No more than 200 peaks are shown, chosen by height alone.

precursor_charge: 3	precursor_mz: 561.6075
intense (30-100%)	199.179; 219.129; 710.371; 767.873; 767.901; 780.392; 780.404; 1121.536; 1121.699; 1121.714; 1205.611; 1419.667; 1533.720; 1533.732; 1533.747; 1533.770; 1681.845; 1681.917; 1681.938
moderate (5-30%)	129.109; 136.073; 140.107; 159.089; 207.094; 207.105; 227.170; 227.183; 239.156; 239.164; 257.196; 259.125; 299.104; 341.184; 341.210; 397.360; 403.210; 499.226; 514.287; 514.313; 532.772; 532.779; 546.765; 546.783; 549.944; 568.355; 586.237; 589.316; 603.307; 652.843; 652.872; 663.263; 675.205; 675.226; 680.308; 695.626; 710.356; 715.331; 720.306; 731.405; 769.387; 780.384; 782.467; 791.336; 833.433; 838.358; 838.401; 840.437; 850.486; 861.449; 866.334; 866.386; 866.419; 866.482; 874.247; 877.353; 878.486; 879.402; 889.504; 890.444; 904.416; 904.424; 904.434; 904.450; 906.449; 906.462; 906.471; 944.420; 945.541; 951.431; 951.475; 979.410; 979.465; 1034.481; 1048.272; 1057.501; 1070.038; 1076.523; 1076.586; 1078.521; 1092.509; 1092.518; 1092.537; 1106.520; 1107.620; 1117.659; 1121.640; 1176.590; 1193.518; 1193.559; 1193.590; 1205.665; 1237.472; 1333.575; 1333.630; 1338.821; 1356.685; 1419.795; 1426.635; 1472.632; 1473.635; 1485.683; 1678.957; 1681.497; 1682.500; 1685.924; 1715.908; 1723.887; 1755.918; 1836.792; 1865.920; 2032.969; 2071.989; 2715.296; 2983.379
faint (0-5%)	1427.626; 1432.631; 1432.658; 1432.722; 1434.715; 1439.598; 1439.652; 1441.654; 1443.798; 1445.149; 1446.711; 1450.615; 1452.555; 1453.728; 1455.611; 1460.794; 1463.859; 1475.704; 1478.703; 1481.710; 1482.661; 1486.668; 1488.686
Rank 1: LLNYQHHWIVDNM, probability 0.99
Modified residues: none
Elemental formula: C77H111N21O20S
Monoisotopic mass: 1681.8035 Da
Backbone bonds with an ion: 9 of 12
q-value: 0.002
Neutral mass: 1681.801 Da
Residues whose order the peaks leave open: Y4-H6
What each peak is: 227.17 b2, 341.21 b3, 769.39 b6, 906.46 b7, 1092.52 b8, 546.77 b8^2+, 1205.61 b9, 603.31 b9^2+, 652.84 b10^2+, 1419.67 b11, 710.36 b11^2+, 1533.77 b12, 663.26 y10-17^2+, 1439.60 y11-17, 720.31 y11-17^2+, 199.18 a2, 136.07 immonium Y, 159.09 immonium W

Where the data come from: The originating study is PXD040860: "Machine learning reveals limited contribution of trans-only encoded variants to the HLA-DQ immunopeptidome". Source species: Homo sapiens. Recorded for this sample: run type: fraction series; strain: IHW09004; material: HLA-homozygous B lymphoblastoid cells; medium: RPMI with 15% fetal bovine serum and sodium pyruvate; extract: HLA-DQ-bound peptides (SPVL3 antibody affinity eluate); fraction: RP-HPLC fraction 23. Was there a digestion step? No, the peptides were measured without protease treatment. The peptides were measured on TripleTOF 5600.